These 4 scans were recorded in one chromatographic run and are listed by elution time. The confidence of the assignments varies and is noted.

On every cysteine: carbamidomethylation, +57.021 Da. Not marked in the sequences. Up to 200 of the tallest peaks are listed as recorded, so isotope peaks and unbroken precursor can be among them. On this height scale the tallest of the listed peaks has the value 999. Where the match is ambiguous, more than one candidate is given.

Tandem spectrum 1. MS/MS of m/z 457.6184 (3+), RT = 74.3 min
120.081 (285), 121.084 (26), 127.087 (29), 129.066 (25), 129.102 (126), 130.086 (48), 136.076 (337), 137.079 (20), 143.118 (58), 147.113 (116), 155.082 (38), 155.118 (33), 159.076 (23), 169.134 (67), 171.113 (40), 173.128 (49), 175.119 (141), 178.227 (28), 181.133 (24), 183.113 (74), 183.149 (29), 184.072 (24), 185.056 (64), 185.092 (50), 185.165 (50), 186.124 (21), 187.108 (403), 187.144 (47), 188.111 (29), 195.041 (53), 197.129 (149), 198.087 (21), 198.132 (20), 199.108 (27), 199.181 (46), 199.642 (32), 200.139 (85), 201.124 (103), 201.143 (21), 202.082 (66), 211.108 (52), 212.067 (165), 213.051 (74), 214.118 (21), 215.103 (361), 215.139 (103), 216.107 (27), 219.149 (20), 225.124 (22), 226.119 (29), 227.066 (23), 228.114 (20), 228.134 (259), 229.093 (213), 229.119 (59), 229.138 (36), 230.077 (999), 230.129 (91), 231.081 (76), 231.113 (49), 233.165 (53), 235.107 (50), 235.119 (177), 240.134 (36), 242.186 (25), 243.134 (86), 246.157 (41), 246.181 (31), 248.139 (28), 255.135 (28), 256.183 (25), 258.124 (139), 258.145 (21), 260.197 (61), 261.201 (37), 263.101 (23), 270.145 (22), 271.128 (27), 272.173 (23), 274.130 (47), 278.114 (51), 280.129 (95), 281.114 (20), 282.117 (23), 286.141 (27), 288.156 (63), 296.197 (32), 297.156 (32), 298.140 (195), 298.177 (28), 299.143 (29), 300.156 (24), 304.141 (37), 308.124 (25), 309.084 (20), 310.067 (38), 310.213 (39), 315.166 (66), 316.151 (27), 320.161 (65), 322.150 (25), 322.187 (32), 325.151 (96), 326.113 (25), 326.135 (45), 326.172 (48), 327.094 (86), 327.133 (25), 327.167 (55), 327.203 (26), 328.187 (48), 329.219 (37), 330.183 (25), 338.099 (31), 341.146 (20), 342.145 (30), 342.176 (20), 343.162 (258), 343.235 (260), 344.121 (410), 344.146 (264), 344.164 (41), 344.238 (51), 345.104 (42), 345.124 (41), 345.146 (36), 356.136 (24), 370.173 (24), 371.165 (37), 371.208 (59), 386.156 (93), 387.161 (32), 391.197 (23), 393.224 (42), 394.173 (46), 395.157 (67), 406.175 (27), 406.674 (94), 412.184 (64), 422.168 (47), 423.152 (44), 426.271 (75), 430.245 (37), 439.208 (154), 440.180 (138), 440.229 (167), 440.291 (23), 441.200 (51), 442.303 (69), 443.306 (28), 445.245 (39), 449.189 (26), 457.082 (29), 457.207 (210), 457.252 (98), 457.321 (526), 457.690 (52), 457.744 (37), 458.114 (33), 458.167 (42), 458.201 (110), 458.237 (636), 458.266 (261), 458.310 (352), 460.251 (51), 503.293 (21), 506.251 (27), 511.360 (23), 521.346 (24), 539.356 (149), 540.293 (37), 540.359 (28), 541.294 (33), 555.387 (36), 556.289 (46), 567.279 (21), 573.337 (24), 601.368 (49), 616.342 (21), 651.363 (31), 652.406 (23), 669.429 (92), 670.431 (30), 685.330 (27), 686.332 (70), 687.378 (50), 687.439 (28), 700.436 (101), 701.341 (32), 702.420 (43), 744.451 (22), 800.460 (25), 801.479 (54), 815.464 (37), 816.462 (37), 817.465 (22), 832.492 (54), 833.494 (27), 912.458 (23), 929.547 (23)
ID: KLSPIYNLVPVK [high, 90%]
Ion assignments: 136.08 [immonium Y]; 343.24 [y3]; 539.36 [b5]; 129.10 [y1-H2O]; 147.11 [y1]; 669.43 [y6]; 426.27 [b4]; 442.30 [y4]; 832.49 [y7]; 130.09 [y1-NH3]; 702.42 [b6]; 816.46 [b7]; 329.22 [b3]; 815.46 [y7-NH3]; 555.39 [y5]; 246.18 [y2]; 670.43 [y6 M+1]; 540.36 [b5 M+1]; 443.31 [y4 M+1]; 833.49 [y7 M+1]; 242.19 [b2]; 521.35 [b5-H2O]; 929.55 [b8]; 652.41 [y6-NH3]; 511.36 [a5]; 817.47 [b7 M+1]; 137.08 [immonium Y M+1]

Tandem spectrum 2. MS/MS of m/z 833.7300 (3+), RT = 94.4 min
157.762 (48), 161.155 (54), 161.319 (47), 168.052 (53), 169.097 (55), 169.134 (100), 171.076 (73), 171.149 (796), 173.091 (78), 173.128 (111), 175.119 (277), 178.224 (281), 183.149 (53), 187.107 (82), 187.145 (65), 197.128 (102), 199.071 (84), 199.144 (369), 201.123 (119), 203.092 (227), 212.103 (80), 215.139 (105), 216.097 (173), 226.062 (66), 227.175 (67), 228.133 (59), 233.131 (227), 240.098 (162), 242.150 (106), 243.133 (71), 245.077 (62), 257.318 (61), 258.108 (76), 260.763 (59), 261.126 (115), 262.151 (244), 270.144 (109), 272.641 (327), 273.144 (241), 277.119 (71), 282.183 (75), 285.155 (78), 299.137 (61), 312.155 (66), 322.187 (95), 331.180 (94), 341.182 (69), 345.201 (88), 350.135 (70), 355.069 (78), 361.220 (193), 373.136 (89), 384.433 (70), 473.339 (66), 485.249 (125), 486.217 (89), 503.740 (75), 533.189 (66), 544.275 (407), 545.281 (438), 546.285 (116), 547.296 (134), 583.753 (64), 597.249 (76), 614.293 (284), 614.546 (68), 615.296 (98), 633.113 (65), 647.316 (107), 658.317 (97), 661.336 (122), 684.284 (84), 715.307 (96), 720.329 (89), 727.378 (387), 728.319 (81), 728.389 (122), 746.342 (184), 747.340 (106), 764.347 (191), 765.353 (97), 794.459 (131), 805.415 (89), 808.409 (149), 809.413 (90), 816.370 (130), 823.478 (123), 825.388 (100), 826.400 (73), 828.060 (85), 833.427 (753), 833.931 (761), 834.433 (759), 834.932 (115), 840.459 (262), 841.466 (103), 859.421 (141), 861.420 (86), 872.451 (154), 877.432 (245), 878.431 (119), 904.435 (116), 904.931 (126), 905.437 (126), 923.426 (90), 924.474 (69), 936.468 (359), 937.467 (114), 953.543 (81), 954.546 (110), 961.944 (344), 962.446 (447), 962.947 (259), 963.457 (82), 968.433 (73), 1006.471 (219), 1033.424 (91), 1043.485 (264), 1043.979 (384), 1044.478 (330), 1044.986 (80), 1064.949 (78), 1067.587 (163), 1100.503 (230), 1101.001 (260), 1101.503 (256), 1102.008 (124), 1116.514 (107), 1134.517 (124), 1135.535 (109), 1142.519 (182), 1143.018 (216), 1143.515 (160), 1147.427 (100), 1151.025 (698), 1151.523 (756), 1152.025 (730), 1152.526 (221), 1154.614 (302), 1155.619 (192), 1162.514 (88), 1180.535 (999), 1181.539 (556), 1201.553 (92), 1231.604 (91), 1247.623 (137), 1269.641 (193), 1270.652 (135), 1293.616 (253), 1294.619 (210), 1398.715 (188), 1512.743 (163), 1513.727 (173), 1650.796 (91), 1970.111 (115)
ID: VVTNYN(+0.98)SAHDQN(+0.98)SNLLIEYFR [high, 90%]
Ion assignments: 171.15 [a2]; 1151.52 [y19++ M+1]; 1152.03 [y19++ M+2]; 1151.03 [y19++]; 962.45 [y16++ M+1]; 727.38 [y5]; 1043.98 [y17++ M+1]; 199.14 [b2]; 961.94 [y16++]; 1044.48 [y17++ M+2]; 1154.61 [y9]; 614.29 [y4]; 175.12 [y1]; 1043.49 [y17++]; 840.46 [y6]; 1101.00 [y18++ M+1]; 962.95 [y16++ M+2]; 1101.50 [y18++ M+2]; 1100.50 [y18++]; 1152.53 [y19++ M+3]; 1143.02 [y19-NH3++ M+1]; 1269.64 [y10]; 1155.62 [y9 M+1]; 1142.52 [y19-NH3++]; 1512.74 [y12]; 1067.59 [y8]; 1143.52 [y19-NH3++ M+2]; 1270.65 [y10 M+1]; 905.44 [y15++ M+2]; 904.93 [y15++ M+1]; 485.25 [y3]; 1102.01 [y18++ M+3]; 904.44 [y15++]; 841.47 [y6 M+1]; 825.39 [y13++]; 615.30 [y4 M+1]; 322.19 [y2]; 828.06 [prec-NH3+++]; 963.46 [y16++ M+3]; 953.54 [y7]; 1044.99 [y17++ M+3]; 282.18 [b3-H2O]; 243.13 [y3++]; 299.14 [y4-NH3++]

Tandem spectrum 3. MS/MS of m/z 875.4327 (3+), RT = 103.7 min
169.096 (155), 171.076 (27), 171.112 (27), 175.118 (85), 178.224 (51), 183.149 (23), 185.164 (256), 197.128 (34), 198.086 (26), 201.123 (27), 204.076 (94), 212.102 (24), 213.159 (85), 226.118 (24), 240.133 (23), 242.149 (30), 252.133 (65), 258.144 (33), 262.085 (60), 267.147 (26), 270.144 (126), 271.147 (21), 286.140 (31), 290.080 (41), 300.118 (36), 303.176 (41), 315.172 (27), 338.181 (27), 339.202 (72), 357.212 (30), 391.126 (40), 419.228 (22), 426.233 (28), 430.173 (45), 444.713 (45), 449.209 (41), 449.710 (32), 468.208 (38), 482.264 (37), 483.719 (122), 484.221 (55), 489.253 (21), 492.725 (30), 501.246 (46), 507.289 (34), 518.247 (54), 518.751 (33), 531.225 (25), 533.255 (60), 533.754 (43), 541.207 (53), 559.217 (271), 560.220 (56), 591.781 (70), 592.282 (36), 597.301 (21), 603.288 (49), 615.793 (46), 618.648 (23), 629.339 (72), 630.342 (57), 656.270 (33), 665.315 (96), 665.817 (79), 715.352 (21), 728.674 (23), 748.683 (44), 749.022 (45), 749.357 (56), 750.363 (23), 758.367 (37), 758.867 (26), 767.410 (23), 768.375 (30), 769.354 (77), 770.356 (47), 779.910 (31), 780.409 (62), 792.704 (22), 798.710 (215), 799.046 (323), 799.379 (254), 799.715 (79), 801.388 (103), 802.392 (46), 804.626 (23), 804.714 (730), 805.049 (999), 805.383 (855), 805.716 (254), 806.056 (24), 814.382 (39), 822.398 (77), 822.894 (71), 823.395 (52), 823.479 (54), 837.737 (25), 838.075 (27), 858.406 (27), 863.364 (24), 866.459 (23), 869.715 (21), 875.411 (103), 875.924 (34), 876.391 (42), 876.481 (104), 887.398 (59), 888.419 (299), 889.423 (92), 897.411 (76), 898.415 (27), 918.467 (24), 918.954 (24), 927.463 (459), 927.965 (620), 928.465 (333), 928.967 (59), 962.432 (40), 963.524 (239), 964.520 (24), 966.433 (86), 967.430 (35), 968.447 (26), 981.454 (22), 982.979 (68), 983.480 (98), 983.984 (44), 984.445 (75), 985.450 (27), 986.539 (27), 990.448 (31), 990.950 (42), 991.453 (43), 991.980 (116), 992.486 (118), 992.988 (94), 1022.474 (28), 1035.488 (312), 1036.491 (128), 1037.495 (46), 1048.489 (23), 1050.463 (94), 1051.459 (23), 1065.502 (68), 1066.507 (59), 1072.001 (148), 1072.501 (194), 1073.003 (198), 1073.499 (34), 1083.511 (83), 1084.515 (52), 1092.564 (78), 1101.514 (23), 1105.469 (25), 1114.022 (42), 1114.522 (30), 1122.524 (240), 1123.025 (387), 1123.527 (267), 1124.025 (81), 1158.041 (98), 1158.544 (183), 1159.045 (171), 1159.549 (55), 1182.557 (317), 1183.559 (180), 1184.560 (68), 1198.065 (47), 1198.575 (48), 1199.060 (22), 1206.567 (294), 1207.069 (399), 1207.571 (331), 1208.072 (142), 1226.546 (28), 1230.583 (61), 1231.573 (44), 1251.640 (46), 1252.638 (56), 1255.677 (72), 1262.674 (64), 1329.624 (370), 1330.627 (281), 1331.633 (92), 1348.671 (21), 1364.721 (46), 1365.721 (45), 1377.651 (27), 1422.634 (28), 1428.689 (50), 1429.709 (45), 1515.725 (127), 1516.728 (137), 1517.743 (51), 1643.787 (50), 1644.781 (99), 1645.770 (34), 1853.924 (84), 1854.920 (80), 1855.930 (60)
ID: LVPATCEPIQSVFFFSGDKYYR [very high, 99%]
Ion assignments: 805.05 [y20+++ M+1]; 805.38 [y20+++ M+2]; 804.71 [y20+++]; 927.97 [y15++ M+1]; 927.46 [y15++]; 1207.07 [y20++ M+1]; 1123.03 [y18++ M+1]; 1329.62 [y10]; 928.47 [y15++ M+2]; 1207.57 [y20++ M+2]; 1182.56 [y9]; 1035.49 [y8]; 888.42 [y7]; 1206.57 [y20++]; 1330.63 [y10 M+1]; 559.22 [PATCE internal]; 1123.53 [y18++ M+2]; 185.16 [a2]; 805.72 [y20+++ M+3]; 1122.52 [y18++]; 1073.00 [y17++ M+2]; 1072.50 [y17++ M+1]; 1158.54 [y19++ M+1]; 1183.56 [y9 M+1]; 1159.05 [y19++ M+2]; 169.10 [PA internal]; 1072.00 [y17++]; 1208.07 [y20++ M+3]; 1516.73 [y12 M+1]; 1036.49 [y8 M+1]; 1515.73 [y12]; 270.14 [PAT internal]; 992.49 [y16++ M+1]; 991.98 [y16++]; 801.39 [y6]; 1644.78 [y13 M+1]; 983.48 [y16-H2O++ M+1]; 1158.04 [y19++]; 665.32 [y10++]; 992.99 [y16++ M+2]; 1331.63 [y10 M+2]; 889.42 [y7 M+1]; 213.16 [b2]; 175.12 [y1]; 1853.92 [y15]; 1124.03 [y18++ M+3]; 1854.92 [y15 M+1]; 665.82 [y10++ M+1]; 822.40 [y13++]; 339.20 [PIQ internal]; 629.34 [y4]; 822.89 [y13++ M+1]; 591.78 [y9++]; 982.98 [y16-H2O++]; 1184.56 [y9 M+2]; 252.13 [PAT-H2O internal]; 1855.93 [y15 M+2]; 262.09 [TC internal]; 928.97 [y15++ M+3]; 630.34 [y4 M+1]; 560.22 [PATCE internal M+1]; 1159.55 [y19++ M+3]; 518.25 [y8++]; 823.40 [y13++ M+2]; 1517.74 [y12 M+2]; 1643.79 [y13]; 1428.69 [y11]; 1198.58 [y20-NH3++ M+1]; 1198.07 [y20-NH3++]; 501.25 [y3]; 1037.50 [y8 M+2]; 802.39 [y6 M+1]; 444.71 [y7++]; 430.17 [PATC internal]; 983.98 [y16-H2O++ M+2]; 290.08 [CE internal]; 391.13 [TCE internal]; 758.37 [y12++]; 592.28 [y9++ M+1]; 197.13 [VP internal]; 1073.50 [y17++ M+3]; 518.75 [y8++ M+1]; 656.27 [PATCEP internal]; 242.15 [IQ internal]; 426.23 [PIQS internal]; 315.17 [y4++]; 838.08 [y21+++ M+1]; 338.18 [y2]; 758.87 [y12++ M+1]; 837.74 [y21+++]; 918.95 [y15-NH3++]; 271.15 [PAT internal M+1]

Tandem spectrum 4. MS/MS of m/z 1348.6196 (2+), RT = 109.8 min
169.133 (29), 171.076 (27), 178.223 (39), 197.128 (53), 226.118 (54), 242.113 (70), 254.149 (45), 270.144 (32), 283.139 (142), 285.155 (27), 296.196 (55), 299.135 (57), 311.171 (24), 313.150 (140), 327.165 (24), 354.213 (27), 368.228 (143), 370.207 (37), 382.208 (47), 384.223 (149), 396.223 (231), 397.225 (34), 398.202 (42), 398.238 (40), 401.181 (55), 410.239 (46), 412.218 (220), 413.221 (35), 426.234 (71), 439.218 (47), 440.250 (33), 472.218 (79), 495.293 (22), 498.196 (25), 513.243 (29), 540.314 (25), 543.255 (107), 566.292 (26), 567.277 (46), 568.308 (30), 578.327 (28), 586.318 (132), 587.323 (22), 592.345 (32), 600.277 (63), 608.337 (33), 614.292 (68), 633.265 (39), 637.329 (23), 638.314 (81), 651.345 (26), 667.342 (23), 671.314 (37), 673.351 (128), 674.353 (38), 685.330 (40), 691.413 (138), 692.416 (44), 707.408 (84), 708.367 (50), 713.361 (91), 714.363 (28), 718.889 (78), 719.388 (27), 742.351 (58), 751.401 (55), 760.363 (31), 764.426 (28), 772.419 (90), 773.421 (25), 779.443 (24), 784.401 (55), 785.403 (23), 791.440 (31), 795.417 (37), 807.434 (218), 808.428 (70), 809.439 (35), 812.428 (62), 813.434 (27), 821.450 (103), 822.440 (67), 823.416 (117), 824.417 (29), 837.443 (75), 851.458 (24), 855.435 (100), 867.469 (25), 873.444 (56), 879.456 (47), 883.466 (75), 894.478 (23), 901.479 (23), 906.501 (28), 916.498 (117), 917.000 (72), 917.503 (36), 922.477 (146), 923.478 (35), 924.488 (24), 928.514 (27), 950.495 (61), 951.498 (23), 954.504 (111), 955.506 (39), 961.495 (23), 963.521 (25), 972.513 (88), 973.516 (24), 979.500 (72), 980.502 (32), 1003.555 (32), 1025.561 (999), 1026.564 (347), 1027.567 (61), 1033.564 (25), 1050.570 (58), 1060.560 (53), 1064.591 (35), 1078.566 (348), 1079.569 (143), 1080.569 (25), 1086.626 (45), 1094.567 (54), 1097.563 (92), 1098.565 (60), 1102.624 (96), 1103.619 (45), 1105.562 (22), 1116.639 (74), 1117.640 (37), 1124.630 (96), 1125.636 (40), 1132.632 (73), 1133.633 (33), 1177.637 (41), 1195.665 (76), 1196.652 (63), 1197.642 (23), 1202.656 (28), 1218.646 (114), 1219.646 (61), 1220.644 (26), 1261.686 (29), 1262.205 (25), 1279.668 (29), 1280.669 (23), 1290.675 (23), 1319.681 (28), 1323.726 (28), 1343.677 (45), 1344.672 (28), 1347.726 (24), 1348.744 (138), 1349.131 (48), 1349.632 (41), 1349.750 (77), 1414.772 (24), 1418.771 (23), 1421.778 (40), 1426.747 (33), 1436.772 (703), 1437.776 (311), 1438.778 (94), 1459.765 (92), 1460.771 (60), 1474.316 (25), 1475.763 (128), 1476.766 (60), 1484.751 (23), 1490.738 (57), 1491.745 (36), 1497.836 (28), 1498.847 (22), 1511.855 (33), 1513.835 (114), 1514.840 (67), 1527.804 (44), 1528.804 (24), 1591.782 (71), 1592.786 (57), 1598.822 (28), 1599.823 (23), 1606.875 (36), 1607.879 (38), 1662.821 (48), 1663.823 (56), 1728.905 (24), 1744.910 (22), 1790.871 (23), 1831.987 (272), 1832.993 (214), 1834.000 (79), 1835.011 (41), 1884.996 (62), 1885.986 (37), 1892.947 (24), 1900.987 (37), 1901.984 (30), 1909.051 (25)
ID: YYGGGYGSTQATFM(+15.99)VFQALAQYQ(+0.98)K [moderate, 80%]; alternatively another sequence or form [very low, 20%]
Ion assignments: 1097.56 [y9]; 638.31 [y5]; 1591.78 [y13]; 822.44 [y7]; 950.50 [y8]; 1098.57 [y9 M+1]; 1490.74 [y12]; 1592.79 [y13 M+1]; 299.14 [a2]; 1663.82 [y14 M+1]; 751.40 [y6]; 1662.82 [y14]; 439.22 [y3]; 567.28 [y4]; 1343.68 [y11]; 1491.75 [y12 M+1]; 1279.67 [y11-CH4SO]; 1598.82 [y14-CH4SO]; 1344.67 [y11 M+1]; 498.20 [b5]; 1790.87 [y15]; 1280.67 [y11-CH4SO M+1]; 951.50 [y8 M+1]; 1599.82 [y14-CH4SO M+1]

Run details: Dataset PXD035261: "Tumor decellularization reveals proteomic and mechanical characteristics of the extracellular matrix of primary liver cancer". The sample comes from Homo sapiens. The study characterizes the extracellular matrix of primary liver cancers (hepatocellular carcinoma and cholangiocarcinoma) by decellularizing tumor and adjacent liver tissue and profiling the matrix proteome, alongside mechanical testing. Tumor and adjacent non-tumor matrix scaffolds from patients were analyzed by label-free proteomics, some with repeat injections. Proteins were digested with trypsin. Acquisition details: instrument Orbitrap Fusion Lumos, fragmentation HCD.